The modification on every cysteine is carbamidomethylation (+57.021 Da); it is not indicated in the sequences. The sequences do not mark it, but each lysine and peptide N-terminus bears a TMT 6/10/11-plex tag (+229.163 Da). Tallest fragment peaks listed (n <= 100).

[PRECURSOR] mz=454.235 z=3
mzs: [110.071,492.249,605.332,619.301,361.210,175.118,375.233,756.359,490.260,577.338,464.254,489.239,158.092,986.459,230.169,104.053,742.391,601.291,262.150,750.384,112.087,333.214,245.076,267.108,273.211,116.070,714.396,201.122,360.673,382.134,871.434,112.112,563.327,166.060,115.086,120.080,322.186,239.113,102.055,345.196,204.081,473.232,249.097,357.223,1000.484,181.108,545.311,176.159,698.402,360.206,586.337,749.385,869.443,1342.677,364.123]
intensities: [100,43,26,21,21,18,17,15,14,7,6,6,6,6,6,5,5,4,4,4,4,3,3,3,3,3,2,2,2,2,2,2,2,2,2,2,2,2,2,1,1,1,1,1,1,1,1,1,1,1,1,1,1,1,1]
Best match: MMIHEDLSR
Conf.: 99%
Alternative assignments: n/a
PTMs: only the fixed ones | Intensity explained: 90% | Bonds covered: 8 of 8 | Order not shown by the fragments: none
Ion assignments:
| m/z | ion |
|---|---|
| 102.055 | immonium E |
| 104.053 | immonium M |
| 110.071 | immonium H |
| 112.087 | immonium R-17 |
| 158.092 | y1-17 |
| 175.118 | y1 |
| 201.122 | internal LS |
| 230.169 | intact tag |
| 239.113 | internal HE-28 |
| 245.076 | internal ED |
| 249.097 | internal HE-18 |
| 262.150 | y2 |
| 267.108 | internal HE |
| 333.214 | a1 |
| 357.223 | y3-18 |
| 361.210 | b1 |
| 364.123 | internal HED-18 |
| 375.233 | y3 |
| 382.134 | internal HED |
| 464.254 | a2 |
| 473.232 | y4-17 |
| 490.260 | y4 |
| 492.249 | b2 |
| 577.338 | a3 |
| 601.291 | y5-18 |
| 605.332 | b3 |
| 619.301 | y5 |
| 714.396 | a4 |
| 742.391 | b4 |
| 756.359 | y6 |
| 869.443 | y7 |
| 871.434 | b5 |
| 986.459 | b6 |
| 1000.484 | y8 |

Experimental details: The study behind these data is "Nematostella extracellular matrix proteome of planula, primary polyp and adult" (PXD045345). The origin of the sample is Nematostella vectensis. Recorded for this sample: material: decellularized mesoglea (extracellular matrix). The sample was digested using trypsin. What were the spectra measured on? Q Exactive.